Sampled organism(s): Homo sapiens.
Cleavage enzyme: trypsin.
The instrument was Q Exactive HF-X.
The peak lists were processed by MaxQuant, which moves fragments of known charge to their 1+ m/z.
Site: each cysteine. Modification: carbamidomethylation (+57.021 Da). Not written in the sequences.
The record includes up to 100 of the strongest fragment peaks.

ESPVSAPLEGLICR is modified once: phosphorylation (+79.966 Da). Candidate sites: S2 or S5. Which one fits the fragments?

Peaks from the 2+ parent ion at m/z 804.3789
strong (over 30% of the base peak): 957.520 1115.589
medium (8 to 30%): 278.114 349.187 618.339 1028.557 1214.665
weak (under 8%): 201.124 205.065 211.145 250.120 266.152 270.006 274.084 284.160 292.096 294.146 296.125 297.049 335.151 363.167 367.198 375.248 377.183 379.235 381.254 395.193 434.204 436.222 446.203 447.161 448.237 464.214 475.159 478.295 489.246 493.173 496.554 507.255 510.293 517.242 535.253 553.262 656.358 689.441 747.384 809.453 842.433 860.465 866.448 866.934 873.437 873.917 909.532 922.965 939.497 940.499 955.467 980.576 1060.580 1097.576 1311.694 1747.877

Judged by y12^2 at 656.358, y10 at 1115.589 and y11 at 1214.665, the fit is to S2 and not to S5. The modification is placed on S2, which gives ES(ph)PVSAPLEGLICR.

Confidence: 99%
Ion assignments: [(211.145, "int. PL"), (266.152, "int. PVS-H2O"), (284.160, "int. PVS"), (296.125, "b3-H3PO4"), (297.049, "b2"), (335.151, "y2"), (395.193, "b4-H3PO4"), (448.237, "y3"), (475.159, "b4-H2O"), (493.173, "b4"), (510.293, "int. PLEGL"), (553.262, "b6-H3PO4"), (618.339, "y5"), (656.358, "y12^2"), (747.384, "y6"), (860.465, "y7"), (940.499, "y8-NH3"), (957.520, "y8"), (1028.557, "y9"), (1097.576, "y10-H2O"), (1115.589, "y10"), (1214.665, "y11")]